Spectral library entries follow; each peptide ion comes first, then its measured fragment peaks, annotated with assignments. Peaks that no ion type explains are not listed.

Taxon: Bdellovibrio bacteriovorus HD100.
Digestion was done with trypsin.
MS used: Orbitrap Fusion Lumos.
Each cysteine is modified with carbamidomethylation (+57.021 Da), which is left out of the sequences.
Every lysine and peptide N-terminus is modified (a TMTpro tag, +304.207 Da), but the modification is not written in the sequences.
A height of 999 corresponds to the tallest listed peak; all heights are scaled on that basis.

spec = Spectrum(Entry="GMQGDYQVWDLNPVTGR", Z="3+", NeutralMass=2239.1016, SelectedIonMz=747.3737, mz=np.array([305.214,311.171,316.161,333.188,362.236,401.179,493.274,529.307,621.335,643.349,678.357,756.432,793.380,871.460,956.453,1057.538,1084.509,1156.610]), intensity=np.array([88,91,55,66,79,72,265,376,227,290,87,362,999,320,237,491,231,129]), assignment=["tag ion","internal NPV","y3-17","y3","b1","internal VWD","b2","y5","b3","y6","b4","y7","b5","y8","b6","y9","b7","y10"])
Posterior probability: 99%

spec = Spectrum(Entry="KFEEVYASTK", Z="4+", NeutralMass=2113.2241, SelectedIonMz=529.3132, mz=np.array([136.075,207.112,235.108,267.681,276.687,277.119,305.213,311.198,369.261,442.795,451.319,507.316,552.366,571.837,621.371,639.398,702.903,710.435,738.421,772.929,773.435,873.501]), intensity=np.array([317,22,11,25,28,11,27,15,85,105,334,236,148,999,673,205,160,83,31,19,20,19]), assignment=["imm Y","internal YA-28","internal YA","y2-18^2","y2^2","internal FE","tag ion","y3-18^2","b1^2","b2^2","y1","b3^2","y2","b4^2","b5^2","y3","b6^2","y4","b7^2","b8-18^2","b8-18^2 13C","y5"])
Posterior probability: 99%